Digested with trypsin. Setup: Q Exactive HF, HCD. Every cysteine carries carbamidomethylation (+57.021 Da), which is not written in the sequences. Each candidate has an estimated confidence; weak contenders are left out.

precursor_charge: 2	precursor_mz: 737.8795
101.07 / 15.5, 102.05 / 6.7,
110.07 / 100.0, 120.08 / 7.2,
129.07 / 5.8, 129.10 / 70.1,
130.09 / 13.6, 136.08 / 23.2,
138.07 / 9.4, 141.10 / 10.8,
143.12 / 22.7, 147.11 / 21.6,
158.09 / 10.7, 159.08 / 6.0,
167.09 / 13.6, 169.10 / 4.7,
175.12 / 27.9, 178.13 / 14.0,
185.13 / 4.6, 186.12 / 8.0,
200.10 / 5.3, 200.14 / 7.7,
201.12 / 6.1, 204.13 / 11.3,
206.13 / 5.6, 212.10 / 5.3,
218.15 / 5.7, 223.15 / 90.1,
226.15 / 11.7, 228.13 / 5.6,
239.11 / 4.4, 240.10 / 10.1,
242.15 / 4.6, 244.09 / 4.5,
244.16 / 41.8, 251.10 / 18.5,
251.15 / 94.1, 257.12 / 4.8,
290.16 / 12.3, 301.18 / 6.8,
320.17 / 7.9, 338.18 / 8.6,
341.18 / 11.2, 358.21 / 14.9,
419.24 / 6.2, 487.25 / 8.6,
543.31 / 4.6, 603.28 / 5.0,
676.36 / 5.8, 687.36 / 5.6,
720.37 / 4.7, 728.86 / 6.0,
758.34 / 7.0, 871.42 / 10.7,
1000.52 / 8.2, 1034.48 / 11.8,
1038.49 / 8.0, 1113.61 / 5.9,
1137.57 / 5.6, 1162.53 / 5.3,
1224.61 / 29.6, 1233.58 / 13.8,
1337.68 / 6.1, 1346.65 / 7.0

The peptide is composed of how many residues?
13 residues long.

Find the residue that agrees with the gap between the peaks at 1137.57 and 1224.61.
The difference is 87.04, which corresponds to serine (S), residue mass 87.03.

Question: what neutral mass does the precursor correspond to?
M = (m/z − 1.00728) × 2 = 1473.744 Da.

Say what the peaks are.
Imm-H at 110.07, b(2)+ at 251.15, a(2)+ at 223.15, y(1)-H2O+ at 129.10, y(2)+ at 244.16, y(11)+ at 1224.61, Imm-Y at 136.08, y(1)+ at 147.11, y(3)+ at 358.21, y(1)-NH3+ at 130.09, y(2)-H2O+ at 226.15, y(3)-NH3+ at 341.18, b(8)-H2O+ at 871.42, b(3)+ at 338.18, y(4)+ at 487.25, b(3)-H2O+ at 320.17, Imm-E at 102.05, b(4)-H2O+ at 419.24, internal-LS at 201.12, y(12)+ at 1337.68, parent-H2O++ at 728.86, y(10)+ at 1137.57, y(6)+ at 687.36, internal-NP at 212.10, internal-EN at 244.09

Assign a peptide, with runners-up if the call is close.
HLSVSTYTVENPK
Reliability: 99%

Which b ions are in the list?
b2 and b3.

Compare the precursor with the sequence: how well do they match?
-1.3 ppm, based on a calculated m/z of 737.8805.

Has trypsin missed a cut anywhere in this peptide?
No missed cleavages.